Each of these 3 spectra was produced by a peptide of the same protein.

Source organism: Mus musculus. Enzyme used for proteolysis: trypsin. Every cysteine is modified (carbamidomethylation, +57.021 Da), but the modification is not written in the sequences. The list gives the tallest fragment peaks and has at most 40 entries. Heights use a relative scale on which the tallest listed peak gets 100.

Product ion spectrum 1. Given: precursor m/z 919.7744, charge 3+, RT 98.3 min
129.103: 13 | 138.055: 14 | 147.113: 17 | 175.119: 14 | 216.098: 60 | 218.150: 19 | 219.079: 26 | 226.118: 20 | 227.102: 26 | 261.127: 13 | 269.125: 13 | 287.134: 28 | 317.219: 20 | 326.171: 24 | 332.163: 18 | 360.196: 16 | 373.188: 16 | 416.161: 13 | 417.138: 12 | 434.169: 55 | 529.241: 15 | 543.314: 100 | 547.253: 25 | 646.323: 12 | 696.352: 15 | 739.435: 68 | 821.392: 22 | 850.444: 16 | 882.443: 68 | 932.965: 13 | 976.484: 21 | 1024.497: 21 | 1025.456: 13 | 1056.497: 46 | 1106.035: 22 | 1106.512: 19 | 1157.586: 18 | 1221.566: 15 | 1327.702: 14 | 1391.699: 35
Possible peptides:
* NTAM[+15.9949]LVCSTPQFPHGVM[+15.9949]DPVPEVAK (0.99)
Assignments: y1 at 147.113 | y2 at 218.150 | y3 at 317.219 | y5 at 543.314 | y7 at 739.435 | y11 at 1157.586 | y13 at 1391.699 | y13++ at 696.352 | y16++ at 882.443 | y17++ at 932.965 | y18++ at 976.484 | y19++ at 1056.497 | y20++ at 1106.035 | b2 at 216.098 | b3 at 287.134 | b4 at 434.169 | b5 at 547.253 | b6 at 646.323 | y1-H2O at 129.103 | y13-CH4SO at 1327.702 | y16-CH4SO++ at 850.444 | y19-CH4SO++ at 1024.497 | b3-H2O at 269.125 | b4-H2O at 416.161 | b5-H2O at 529.241 | int AM[+15.9949] at 219.079 | int PQ at 226.118 | int PE at 227.102 | int M[+15.9949]L at 261.127 | int VPE at 326.171 | int AM[+15.9949]L at 332.163 | int M[+15.9949]LV at 360.196 | int LVC at 373.188

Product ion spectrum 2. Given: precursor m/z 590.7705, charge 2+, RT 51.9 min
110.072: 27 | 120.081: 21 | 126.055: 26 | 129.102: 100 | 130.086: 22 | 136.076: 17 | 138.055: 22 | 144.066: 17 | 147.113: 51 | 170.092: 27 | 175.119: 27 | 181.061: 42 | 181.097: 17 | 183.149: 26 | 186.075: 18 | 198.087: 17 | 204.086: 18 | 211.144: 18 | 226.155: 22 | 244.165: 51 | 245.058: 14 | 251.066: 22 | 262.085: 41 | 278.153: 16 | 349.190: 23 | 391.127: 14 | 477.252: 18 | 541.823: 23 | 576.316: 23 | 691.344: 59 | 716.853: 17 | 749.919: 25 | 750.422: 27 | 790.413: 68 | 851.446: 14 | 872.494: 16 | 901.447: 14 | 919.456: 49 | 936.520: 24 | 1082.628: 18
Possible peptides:
* NM[+15.9949]EVDVQAMK (0.99)
Assignments: y1 at 147.113 | y2 at 278.153 | y3 at 349.190 | y4 at 477.252 | y5 at 576.316 | y6 at 691.344 | y7 at 790.413 | y8 at 919.456 | b2 at 262.085 | b3 at 391.127 | y1-H2O at 129.102 | y1-NH3 at 130.086 | y8-H2O at 901.447 | b2-CH4SO at 198.087 | b2-NH3 at 245.058

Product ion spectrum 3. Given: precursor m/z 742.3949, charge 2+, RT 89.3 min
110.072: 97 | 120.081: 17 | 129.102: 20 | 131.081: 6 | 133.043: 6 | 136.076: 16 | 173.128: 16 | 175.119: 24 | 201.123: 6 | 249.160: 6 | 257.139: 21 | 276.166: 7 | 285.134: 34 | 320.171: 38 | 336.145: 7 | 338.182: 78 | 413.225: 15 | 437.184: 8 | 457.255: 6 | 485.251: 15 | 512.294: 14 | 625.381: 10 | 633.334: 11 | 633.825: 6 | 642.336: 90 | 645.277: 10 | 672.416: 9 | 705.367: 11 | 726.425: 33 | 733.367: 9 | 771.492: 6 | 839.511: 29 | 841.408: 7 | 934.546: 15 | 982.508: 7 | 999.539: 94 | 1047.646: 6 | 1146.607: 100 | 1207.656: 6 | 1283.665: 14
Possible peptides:
* SIHFCITLVHTR (0.99)
Assignments: y1 at 175.119 | y2 at 276.166 | y3 at 413.225 | y4 at 512.294 | y5 at 625.381 | y6 at 726.425 | y7 at 839.511 | y8 at 999.539 | y9 at 1146.607 | y10 at 1283.665 | y10++ at 642.336 | b2 at 201.123 | b3 at 338.182 | b4 at 485.251 | b5 at 645.277 | y8-NH3 at 982.508 | y10-H2O++ at 633.334 | y10-NH3++ at 633.825 | b3-H2O at 320.171 | b7-H2O at 841.408 | a2 at 173.128 | a4 at 457.255 | int HF-CO at 257.139 | int HF at 285.134 | immonium H at 110.072 | immonium F at 120.081 | immonium C(cam) at 133.043

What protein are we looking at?
Sphingosine-1-phosphate lyase 1 (Sgpl1, Q8R0X7).

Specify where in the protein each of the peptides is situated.
NMEVDVQAMK (264-273), NTAMLVCSTPQFPHGVMDPVPEVAK (279-303), SIHFCITLVHTR (482-493).

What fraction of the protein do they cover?
47 of the 568 residues, or 8%.